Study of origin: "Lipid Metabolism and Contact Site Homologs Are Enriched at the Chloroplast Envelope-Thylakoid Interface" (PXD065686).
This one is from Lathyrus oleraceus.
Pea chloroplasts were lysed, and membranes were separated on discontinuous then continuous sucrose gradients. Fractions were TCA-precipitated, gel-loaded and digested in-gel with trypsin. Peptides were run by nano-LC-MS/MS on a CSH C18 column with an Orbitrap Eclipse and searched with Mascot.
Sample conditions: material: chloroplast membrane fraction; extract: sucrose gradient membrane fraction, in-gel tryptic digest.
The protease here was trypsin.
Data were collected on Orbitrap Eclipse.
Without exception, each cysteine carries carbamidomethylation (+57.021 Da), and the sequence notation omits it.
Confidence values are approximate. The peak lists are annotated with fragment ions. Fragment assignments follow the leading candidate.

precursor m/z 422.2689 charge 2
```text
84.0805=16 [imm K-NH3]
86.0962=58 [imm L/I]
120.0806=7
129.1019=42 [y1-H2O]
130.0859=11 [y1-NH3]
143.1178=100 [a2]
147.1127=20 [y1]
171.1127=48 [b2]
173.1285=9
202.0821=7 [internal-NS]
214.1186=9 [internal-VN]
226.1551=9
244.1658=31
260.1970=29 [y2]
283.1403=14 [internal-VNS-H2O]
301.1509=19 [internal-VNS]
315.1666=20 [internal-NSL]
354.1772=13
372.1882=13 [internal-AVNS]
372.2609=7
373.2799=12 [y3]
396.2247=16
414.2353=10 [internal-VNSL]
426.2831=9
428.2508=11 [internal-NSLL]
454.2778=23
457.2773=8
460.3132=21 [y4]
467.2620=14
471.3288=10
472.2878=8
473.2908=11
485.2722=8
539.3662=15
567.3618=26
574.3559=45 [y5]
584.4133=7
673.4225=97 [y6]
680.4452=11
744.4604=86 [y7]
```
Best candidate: VAVNSLLK
Match confidence: 0.99
Theoretical neutral mass: 842.5226 Da
Error: +0.8 ppm
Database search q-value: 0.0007
Residues whose order the peaks leave open: none
Further peaks fit a co-eluting peptide: SRPLLLIVKPK, charge 3, m/z 421.96; its peaks: y2 244.1658, y3 372.2609, b4 454.2778, y4 471.3288, b5 567.3618, y5 584.4133, b6 680.4452